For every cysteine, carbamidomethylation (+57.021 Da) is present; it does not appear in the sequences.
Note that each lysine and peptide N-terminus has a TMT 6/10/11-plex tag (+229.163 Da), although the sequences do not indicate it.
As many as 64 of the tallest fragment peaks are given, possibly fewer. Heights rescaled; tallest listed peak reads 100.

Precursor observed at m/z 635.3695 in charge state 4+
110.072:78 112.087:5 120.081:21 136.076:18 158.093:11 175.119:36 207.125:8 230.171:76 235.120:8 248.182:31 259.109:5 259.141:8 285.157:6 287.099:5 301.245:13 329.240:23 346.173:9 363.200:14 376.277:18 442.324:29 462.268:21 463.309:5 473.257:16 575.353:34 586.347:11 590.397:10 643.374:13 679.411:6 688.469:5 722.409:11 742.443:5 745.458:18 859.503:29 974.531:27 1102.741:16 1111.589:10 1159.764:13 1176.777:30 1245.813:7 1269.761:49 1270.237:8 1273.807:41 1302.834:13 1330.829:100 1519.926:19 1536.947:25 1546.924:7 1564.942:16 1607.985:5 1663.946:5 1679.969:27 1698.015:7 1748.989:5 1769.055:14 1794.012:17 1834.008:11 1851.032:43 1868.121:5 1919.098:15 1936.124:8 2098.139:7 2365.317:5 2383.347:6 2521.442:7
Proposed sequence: VLFVGKGNGPHDNGIIVSTR [confident]
Mods: only the fixed ones
Monoisotopic mass: 2537.4484 Da
Error: +0.2 ppm
Intensity explained: 70%
Source protein: Plexin-B2 (PLXNB2, O15031)
Species: Homo sapiens
Measured neutral mass: 2537.449 Da
Order taken from the database: F3-K6, S18-T19
Fragment matches:
110.072 78 imm H
112.087 5 imm R-17
120.081 21 imm F
136.076 18 unassigned
158.093 11 y1-17
175.119 36 y1
207.125 8 int. PH-28
230.171 76 tag ion
235.120 8 int. PH
248.182 31 unassigned
259.109 5 unassigned
259.141 8 y2-17
285.157 6 int. NGI
287.099 5 int. DNG
301.245 13 a1
329.240 23 b1
346.173 9 y3-17
363.200 14 y3
376.277 18 unassigned
442.324 29 b2
462.268 21 y4
463.309 5 unassigned
473.257 16 unassigned
575.353 34 y5
586.347 11 unassigned
590.397 10 unassigned
643.374 13 unassigned
679.411 6 unassigned
688.469 5 unassigned
722.409 11 unassigned
742.443 5 unassigned
745.458 18 y7
859.503 29 y8
974.531 27 y9
1102.741 16 b6
1111.589 10 y10
1159.764 13 b7
1176.777 30 unassigned
1245.813 7 a8
1269.761 49 unassigned
1270.237 8 unassigned
1273.807 41 b8
1302.834 13 a9
1330.829 100 b9
1519.926 19 unassigned
1536.947 25 a11
1546.924 7 b11-18
1564.942 16 b11
1607.985 5 unassigned
1663.946 5 unassigned
1679.969 27 b12
1698.015 7 unassigned
1748.989 5 unassigned
1769.055 14 unassigned
1794.012 17 b13
1834.008 11 b14-17
1851.032 43 b14
1868.121 5 unassigned
1919.098 15 unassigned
1936.124 8 unassigned
2098.139 7 unassigned
2365.317 5 unassigned
2383.347 6 unassigned
2521.442 7 unassigned

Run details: Sample organism: Homo sapiens. The sample: strain: iPSC line with NKX2-1 GFP and SFTPC tdTomato reporters; material: iPSC-derived alveolar epithelial type 2 cells; genotype: doxycycline-inducible KRAS G12D in AAVS1; extract: whole proteome; tmt mix: doxycycline vs vehicle. Enzyme used for proteolysis: trypsin. Acquired on Q Exactive HF-X. Where isotope peaks gave a fragment's charge, it was converted to its singly charged m/z.